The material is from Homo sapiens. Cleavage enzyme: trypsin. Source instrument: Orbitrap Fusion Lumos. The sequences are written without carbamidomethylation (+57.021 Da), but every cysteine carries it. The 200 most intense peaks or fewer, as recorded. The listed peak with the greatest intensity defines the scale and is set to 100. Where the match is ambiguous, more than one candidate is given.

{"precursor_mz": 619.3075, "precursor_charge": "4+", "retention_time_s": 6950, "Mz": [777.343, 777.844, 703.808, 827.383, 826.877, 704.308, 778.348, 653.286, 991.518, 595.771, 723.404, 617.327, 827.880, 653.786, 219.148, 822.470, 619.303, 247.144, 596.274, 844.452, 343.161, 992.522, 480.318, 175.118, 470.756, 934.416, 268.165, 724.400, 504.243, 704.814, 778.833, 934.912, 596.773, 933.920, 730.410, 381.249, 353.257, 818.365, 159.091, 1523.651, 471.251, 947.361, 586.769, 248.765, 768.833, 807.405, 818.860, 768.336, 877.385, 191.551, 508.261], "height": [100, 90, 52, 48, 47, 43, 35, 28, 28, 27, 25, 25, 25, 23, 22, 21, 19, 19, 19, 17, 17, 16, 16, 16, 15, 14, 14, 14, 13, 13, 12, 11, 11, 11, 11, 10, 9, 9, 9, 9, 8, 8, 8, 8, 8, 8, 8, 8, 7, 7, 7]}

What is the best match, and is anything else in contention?
GPLLVQDVVFTDEMAHFDRER (98%)

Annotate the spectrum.
- y1, 175.118
- internal VF-CO, 219.148
- internal VF, 247.144
- b3, 268.165
- internal VQD, 343.161
- b4, 381.249
- b5, 480.318
- y9-H2O²⁺, 586.769
- y9²⁺, 595.771
- y9²⁺ iso1, 596.274
- y9²⁺ iso2, 596.773
- y10²⁺, 653.286
- y10²⁺ iso1, 653.786
- y11²⁺, 703.808
- y11²⁺ iso1, 704.308
- y11²⁺ iso2, 704.814
- b7, 723.404
- y12-H2O²⁺, 768.336
- y12-NH3²⁺, 768.833
- y12²⁺, 777.343
- y12²⁺ iso1, 777.844
- y12²⁺ iso2, 778.348
- y13-NH3²⁺, 818.365
- y13-NH3²⁺ iso1, 818.860
- b8, 822.470
- y13²⁺, 826.877
- y13²⁺ iso1, 827.383
- y13²⁺ iso2, 827.880
- y15²⁺, 933.920
- y15²⁺ iso1, 934.416
- y15²⁺ iso2, 934.912